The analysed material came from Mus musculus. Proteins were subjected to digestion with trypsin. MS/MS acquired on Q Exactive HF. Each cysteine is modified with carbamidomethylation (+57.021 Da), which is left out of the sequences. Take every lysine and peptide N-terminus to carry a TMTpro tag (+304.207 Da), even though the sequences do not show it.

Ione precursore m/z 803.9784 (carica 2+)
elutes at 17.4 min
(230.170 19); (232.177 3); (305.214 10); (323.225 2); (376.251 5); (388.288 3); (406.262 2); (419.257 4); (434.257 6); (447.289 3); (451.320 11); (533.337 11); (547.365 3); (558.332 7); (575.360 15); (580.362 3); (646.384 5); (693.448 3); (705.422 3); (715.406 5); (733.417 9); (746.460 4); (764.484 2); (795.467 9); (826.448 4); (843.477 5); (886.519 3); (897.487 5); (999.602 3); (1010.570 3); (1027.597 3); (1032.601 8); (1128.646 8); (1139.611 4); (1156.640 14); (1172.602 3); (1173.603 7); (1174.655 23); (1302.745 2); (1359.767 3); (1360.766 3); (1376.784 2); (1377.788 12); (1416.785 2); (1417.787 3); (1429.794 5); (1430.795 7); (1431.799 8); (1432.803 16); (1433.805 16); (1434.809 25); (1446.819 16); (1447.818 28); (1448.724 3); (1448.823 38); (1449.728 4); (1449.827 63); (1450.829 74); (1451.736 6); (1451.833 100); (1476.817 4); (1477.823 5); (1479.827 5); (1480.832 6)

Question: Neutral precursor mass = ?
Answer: The calculation (m/z − 1.00728) × 2 returns 1605.942 Da.

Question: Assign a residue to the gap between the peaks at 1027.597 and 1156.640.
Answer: The residue mass of glutamate (E) is 129.043, which matches the gap of 129.043.

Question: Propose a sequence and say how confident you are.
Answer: NRPGNALEK
Confidence: 0.99
Alternative assignments: none

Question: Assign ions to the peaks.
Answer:
305.214 whole tag
419.257 b1
451.320 y1
547.365 a2
558.332 b2-17
575.360 b2
580.362 y2
693.448 y3
764.484 y4
795.467 prec-17(2+)
826.448 b5-17
843.477 b5
897.487 b6-17
999.602 a7
1010.570 b7-17
1027.597 b7
1032.601 y7
1128.646 a8
1139.611 b8-17
1156.640 b8

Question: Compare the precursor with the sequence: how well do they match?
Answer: Using the theoretical m/z of 803.9797, one obtains an error of -1.6 ppm.